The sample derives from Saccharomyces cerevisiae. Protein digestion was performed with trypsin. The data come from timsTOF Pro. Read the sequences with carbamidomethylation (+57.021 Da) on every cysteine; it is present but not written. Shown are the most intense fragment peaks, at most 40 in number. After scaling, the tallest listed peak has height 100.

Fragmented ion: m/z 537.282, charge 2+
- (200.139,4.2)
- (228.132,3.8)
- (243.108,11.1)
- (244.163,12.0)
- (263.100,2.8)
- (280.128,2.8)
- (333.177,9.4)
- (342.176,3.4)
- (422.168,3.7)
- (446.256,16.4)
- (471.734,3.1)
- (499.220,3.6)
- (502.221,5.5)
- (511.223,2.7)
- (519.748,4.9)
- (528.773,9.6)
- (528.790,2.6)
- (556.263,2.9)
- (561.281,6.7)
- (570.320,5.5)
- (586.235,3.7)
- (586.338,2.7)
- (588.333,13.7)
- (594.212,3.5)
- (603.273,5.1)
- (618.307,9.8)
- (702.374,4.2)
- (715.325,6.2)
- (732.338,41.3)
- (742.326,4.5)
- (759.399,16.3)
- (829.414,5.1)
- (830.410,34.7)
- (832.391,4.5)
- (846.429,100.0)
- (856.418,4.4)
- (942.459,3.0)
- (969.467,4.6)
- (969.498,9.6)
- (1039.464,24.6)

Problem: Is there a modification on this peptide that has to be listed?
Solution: No, none.

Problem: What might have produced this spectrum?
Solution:
- NISGNGSVTPK	99%

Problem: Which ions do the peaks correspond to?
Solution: 244.163 (y2), 588.333 (y6), 702.374 (y7), 759.399 (y8), 846.429 (y9), 228.132 (b2), 830.410 (b9), 570.320 (y6-H2O), 829.414 (y9-NH3), 200.139 (a2), 528.773 (p-NH3 2+)